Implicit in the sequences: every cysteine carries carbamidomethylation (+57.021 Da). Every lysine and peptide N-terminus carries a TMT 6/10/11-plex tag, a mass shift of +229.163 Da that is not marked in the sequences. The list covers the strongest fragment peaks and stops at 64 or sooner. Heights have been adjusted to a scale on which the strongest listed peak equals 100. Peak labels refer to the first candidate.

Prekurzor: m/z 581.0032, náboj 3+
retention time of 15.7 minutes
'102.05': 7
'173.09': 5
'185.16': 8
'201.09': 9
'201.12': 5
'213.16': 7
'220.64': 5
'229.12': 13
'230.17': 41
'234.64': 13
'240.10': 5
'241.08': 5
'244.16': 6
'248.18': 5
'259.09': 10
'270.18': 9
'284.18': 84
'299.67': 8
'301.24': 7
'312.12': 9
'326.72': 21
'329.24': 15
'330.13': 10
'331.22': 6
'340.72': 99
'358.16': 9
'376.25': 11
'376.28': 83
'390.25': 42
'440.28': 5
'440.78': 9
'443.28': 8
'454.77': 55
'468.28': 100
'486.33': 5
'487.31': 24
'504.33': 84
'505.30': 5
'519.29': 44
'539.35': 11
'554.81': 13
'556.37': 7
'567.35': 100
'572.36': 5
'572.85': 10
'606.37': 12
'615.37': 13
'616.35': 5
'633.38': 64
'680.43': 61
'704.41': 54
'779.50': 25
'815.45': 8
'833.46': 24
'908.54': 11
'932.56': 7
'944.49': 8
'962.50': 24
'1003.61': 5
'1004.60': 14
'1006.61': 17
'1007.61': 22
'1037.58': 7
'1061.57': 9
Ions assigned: y1 = 376.28, y2 = 504.33, y3 = 633.38, y4 = 704.41, y5 = 833.46, y6 = 962.50, y7 = 1061.57, b1 = 331.22, b2 = 468.28, b2(2+) = 234.64, b3 = 567.35, b3(2+) = 284.18, b4 = 680.43, b4(2+) = 340.72, b5 = 779.50, b5(2+) = 390.25, b6 = 908.54, b6(2+) = 454.77, b7 = 1037.58, b7(2+) = 519.29, b8(2+) = 554.81, y2-H2O = 486.33, y2-NH3 = 487.31, y2-NH3(2+) = 244.16, y3-H2O = 615.37, y3-NH3 = 616.35, y5-H2O = 815.45, y6-H2O = 944.49, a2 = 440.28, a3 = 539.35, internal-EA-CO = 173.09, internal-VL-CO = 185.16, internal-EA = 201.09, internal-VE-CO = 201.12, internal-VL = 213.16, internal-VE = 229.12, internal-EE-H2O = 241.08, internal-EE = 259.09, internal-EEA-H2O = 312.12, internal-EEA = 330.13, internal-VEE = 358.16, immonium E = 102.05, tag ion = 230.17
Possible sequences:
1) THVLVEEAEQK (90%)
Modified residues: only the fixed ones
Share of listed intensity explained: 86%
Bond coverage: 10 of 10
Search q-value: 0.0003
Organism: Chaetomium thermophilum
Residues the ladder does not order: none

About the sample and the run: Sample species: Thermochaetoides thermophila. Recorded for this sample: strain: CGMCC 3.17990; material: mycelium; medium: CCM medium; time: 3 days growth; temperature: 30, 50 and 55 °C mixed in one TMT set; fraction: 6. The protease here was trypsin. Setup: Q Exactive Plus, HCD.